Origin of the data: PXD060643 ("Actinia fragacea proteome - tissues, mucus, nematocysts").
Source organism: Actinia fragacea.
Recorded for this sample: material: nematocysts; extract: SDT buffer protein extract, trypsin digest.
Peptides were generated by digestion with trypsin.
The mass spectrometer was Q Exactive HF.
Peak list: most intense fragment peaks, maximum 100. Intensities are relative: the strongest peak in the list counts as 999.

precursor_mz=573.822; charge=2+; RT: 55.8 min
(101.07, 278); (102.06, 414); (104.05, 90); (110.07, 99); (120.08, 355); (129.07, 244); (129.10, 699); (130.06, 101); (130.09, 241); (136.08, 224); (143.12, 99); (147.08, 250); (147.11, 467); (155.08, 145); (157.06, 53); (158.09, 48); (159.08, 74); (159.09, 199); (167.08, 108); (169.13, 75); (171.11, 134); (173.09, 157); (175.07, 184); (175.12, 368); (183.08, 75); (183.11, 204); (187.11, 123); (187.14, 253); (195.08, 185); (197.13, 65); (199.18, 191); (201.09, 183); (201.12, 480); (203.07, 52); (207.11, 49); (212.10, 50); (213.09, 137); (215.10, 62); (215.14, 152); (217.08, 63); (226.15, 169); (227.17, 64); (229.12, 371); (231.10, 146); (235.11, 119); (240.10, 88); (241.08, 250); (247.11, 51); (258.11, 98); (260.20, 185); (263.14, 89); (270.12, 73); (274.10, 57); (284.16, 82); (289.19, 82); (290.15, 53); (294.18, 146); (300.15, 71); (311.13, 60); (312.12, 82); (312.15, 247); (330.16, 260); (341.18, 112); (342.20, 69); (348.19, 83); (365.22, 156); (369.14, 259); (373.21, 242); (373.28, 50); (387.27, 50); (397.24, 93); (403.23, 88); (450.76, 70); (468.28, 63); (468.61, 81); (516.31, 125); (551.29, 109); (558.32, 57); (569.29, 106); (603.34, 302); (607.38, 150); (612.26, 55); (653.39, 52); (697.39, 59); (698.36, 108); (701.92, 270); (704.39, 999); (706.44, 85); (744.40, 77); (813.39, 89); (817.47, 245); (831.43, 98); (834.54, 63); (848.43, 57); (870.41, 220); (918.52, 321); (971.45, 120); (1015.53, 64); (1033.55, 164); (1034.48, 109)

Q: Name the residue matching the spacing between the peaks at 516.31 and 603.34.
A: With a residue mass of 87.03, serine (S) matches the gap of 87.03.

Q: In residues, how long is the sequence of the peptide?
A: 10 residues long.

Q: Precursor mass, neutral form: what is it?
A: It comes to 1145.629 Da, via (m/z − 1.00728) × 2.

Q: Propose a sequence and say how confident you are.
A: LDTITSIIDR
Conf.: 0.99

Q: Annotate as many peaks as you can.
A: 158.09 -> y(1)-17, 175.12 -> y(1), 201.12 -> a(2), 229.12 -> b(2), 290.15 -> y(2), 312.15 -> b(3)-18, 330.16 -> b(3), 342.20 -> internal IID, 403.23 -> y(3), 450.76 -> y(8)-18^2, 516.31 -> y(4), 603.34 -> y(5), 704.39 -> y(6), 817.47 -> y(7), 918.52 -> y(8), 1015.53 -> y(9)-18, 1033.55 -> y(9)

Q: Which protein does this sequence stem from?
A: Peripheral plasma membrane protein CASK-like (LOC116295316, A0A6P8I282, Actinia tenebrosa), residues 783 to 792.

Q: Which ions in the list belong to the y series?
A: y1, y2, y3, y4, y5, y6, y7, y8 and y9.

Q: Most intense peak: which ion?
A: mz=704.39; ion=y(6); description=the last 6 residues (TSIIDR), charge 1+